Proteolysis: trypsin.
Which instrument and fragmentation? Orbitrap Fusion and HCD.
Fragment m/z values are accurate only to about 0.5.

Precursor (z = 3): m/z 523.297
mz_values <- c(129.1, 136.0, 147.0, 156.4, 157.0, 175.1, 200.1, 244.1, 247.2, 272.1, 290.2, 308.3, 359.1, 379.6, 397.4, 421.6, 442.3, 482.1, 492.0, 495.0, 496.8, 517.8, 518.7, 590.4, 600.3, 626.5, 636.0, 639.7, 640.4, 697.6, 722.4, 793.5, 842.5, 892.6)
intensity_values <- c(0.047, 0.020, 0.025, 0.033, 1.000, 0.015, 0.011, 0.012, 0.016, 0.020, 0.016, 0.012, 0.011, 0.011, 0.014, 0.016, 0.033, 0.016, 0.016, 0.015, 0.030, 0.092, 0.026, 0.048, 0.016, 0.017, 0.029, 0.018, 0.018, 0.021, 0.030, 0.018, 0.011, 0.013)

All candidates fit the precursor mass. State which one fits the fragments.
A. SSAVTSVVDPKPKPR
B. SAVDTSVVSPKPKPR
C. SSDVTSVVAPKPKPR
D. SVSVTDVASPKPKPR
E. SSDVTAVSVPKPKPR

Candidate C: SSDVTSVVAPKPKPR. Per candidate, the matched b and y ions number 6 for A, 5 for B, 11 for C, 5 for D and 8 for E.

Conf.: 99%
Peak annotations:
mz,ion
722.4,y6
590.4,y11 2+
147.0,a2
157.0,y1-H2O or b2-H2O
517.8,prec-H2O 3+